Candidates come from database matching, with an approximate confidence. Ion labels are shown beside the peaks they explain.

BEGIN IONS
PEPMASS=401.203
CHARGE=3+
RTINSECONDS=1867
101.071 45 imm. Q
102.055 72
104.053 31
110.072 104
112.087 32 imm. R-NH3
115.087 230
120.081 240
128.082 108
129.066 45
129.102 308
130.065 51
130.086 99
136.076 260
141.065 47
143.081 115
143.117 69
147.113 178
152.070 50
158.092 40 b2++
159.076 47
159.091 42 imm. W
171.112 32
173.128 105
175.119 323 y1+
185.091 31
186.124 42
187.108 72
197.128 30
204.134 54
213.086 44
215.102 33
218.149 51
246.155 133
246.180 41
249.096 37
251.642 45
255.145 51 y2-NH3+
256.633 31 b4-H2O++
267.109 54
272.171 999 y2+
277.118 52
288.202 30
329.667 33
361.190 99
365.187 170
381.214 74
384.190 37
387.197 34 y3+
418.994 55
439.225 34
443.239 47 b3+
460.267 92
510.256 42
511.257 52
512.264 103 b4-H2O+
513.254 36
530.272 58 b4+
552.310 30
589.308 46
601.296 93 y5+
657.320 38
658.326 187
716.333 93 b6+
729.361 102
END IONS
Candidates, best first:
  KWQSADVDPR, probability 99%
PTMs: none
Monoisotopic mass: 1200.5887 Da
Bond coverage: 8 of 9
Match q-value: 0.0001
From protein: Dymeclin (AXG93_786s1000, A0A176WKD3)
Species: Marchantia polymorpha
Residues the ladder does not order: K1-W2

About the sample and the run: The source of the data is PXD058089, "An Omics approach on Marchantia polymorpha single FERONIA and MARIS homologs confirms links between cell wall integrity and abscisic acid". Organism(s): Marchantia polymorpha. Sample details: run type: fraction series; material: thallus with rhizoids; pooled conditions: Tak-1, Tak-2, Mpfer-1, Mpmri-1; extract: strong cation exchange fractionation; fraction: SCX fraction 8. The digestion used trypsin. Recorded with HCD fragmentation (instrument: Q Exactive Plus).